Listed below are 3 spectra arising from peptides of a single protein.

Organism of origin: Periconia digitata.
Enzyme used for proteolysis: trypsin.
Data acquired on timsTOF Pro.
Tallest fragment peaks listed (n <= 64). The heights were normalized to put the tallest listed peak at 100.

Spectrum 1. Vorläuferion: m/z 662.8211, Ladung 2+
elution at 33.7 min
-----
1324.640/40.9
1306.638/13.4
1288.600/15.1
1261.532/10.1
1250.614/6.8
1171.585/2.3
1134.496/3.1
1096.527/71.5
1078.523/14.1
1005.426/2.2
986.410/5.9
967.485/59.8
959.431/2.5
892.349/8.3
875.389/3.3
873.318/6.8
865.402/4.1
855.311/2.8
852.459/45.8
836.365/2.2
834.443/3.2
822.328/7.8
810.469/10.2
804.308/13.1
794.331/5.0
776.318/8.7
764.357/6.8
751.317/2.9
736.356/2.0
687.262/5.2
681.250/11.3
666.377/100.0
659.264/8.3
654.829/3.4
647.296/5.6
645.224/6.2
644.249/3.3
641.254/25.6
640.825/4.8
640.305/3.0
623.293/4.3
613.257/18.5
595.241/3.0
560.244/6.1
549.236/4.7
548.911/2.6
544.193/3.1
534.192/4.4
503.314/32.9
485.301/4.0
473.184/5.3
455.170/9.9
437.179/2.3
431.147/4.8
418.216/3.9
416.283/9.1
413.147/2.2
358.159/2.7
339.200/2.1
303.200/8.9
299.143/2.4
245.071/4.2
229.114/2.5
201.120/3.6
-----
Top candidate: EVEDWYSLVGK
Posterior probability: 99%
Peak labels:
666.377 → y6+
1096.527 → y9+
967.485 → y8+
852.459 → y7+
1324.640 → prec+
503.314 → y5+
641.254 → b5-H2O+
1078.523 → y9-H2O+
804.308 → b6-H2O+
455.170 → b4-H2O+
416.283 → y4+
303.200 → y3+
659.264 → b5+
822.328 → b6+
473.184 → b4+
794.331 → a6+
485.301 → y5-H2O+
418.216 → y7-NH3++
201.120 → a2+
834.443 → y7-H2O+
358.159 → b3+
229.114 → b2+
437.179 → internal WYS

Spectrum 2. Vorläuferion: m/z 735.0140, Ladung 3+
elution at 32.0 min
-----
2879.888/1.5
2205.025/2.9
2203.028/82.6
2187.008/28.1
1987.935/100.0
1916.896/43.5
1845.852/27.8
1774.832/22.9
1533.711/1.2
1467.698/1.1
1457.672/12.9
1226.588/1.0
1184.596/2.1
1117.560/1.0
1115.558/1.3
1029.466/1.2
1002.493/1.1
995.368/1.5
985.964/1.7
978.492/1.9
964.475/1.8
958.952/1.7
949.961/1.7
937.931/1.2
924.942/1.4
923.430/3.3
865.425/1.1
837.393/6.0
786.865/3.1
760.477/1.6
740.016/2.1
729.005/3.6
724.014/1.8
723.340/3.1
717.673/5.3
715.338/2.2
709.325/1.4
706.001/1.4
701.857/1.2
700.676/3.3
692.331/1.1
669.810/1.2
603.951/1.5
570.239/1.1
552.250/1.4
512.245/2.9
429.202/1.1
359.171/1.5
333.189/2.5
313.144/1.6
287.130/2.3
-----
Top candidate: SQAAATTDGGVEHLVNGFDWK
Posterior probability: 98%
Peak labels:
1987.935 → y19+
2203.028 → prec+
1916.896 → y18+
1845.852 → y17+
1774.832 → y16+
837.393 → y15++
729.005 → prec-H2O+++
923.430 → y17++
786.865 → y14++
512.245 → b6-H2O+
333.189 → y2+
287.130 → b3+
978.492 → y8+
949.961 → y18-H2O++
985.964 → y19-NH3++
958.952 → y18++
706.001 → y20+++
1115.558 → y9+
669.810 → b14++
1533.711 → b16-H2O+
429.202 → b5+
692.331 → y12-NH3++
865.425 → y7+
1226.588 → y10-H2O+

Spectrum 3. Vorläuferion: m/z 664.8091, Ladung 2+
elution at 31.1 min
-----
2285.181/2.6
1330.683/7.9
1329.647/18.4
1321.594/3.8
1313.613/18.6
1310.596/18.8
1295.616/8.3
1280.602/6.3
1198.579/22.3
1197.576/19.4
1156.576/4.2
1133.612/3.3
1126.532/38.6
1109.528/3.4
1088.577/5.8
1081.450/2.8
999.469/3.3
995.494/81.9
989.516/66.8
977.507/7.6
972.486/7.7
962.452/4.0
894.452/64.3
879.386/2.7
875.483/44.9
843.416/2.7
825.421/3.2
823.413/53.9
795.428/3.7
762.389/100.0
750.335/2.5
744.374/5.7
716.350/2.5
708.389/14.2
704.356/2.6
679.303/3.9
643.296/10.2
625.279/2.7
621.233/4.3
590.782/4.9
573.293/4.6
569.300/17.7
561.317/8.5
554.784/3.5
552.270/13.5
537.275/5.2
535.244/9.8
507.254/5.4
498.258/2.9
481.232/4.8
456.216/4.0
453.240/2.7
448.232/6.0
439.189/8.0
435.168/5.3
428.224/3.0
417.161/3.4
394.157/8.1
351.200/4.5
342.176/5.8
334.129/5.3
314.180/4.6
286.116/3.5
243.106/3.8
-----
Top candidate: MAMTADFLAETK
Posterior probability: 99%
Peak labels:
995.494 → y9+
894.452 → y8+
823.413 → y7+
1126.532 → y10+
1198.579 → y11+ isotope
1197.576 → y11+
708.389 → y6+
561.317 → y5+
977.507 → y9-H2O+
448.232 → y4+
435.168 → b4+
334.129 → b3+
590.782 → y11-NH3++
621.233 → b6+
1109.528 → y10-NH3+
417.161 → b4-H2O+
498.258 → y9++
1081.450 → b10+

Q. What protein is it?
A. O-methyltransferase C-terminal domain-containing protein (PDIGIT_LOCUS4774, A0A9W4UBK7).

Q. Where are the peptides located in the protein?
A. MAMTADFLAETK (87-98), SQAAATTDGGVEHLVNGFDWK (183-203), EVEDWYSLVGK (347-357).

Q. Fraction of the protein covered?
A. They account for 44 of the protein's 384 residues (11%).